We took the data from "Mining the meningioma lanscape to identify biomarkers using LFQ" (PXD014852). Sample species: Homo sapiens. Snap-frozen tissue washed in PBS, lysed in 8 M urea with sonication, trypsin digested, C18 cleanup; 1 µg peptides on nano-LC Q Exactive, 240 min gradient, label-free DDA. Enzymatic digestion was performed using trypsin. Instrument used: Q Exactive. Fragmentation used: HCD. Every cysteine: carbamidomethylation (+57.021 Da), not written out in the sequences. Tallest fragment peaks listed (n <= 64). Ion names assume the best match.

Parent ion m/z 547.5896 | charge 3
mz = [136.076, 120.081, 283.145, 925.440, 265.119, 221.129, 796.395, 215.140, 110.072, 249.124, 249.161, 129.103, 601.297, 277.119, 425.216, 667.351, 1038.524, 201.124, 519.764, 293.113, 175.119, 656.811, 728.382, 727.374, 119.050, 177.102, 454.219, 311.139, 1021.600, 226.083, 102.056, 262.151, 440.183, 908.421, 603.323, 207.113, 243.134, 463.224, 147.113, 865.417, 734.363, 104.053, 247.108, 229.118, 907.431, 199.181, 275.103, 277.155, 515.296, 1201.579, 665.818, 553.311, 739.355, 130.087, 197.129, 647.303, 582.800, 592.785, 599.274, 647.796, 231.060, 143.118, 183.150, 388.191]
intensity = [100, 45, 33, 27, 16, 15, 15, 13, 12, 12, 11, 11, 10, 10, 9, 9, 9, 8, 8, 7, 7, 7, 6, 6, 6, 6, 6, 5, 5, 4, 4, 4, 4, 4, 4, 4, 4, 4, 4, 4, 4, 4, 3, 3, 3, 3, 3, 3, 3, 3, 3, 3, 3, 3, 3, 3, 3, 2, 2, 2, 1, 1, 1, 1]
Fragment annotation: 102.056 imm(E), 120.081 imm(F), 136.076 imm(Y), 175.119 y1, 215.140 internal-IE-CO, 243.134 internal-IE, 249.124 internal-FE-CO, 262.151 y2, 265.119 internal-EY-CO, 275.103 internal-EY-H2O, 277.119 internal-FE, 277.155 y4++, 283.145 a2, 293.113 internal-EY, 311.139 b2, 425.216 y3, 440.183 b3, 454.219 y7-H2O++, 463.224 y7++, 519.764 y8++, 553.311 y4, 592.785 y9-NH3++, 601.297 y9++, 656.811 y10-H2O++, 665.818 y10++, 667.351 y5, 739.355 y11++, 796.395 y6, 907.431 y7-H2O, 908.421 y7-NH3, 925.440 y7, 1038.524 y8, 1201.579 y9
Call: YFEYIEENKYSR
Certainty: 99%
Mods: none
Elemental formula: C76H105N17O24
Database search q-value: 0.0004
From protein: Heterogeneous nuclear ribonucleoprotein U (HNRNPU, Q00839)
Protein positions: 257-268
Organism: Homo sapiens
Cleavage: one end was not made by the enzyme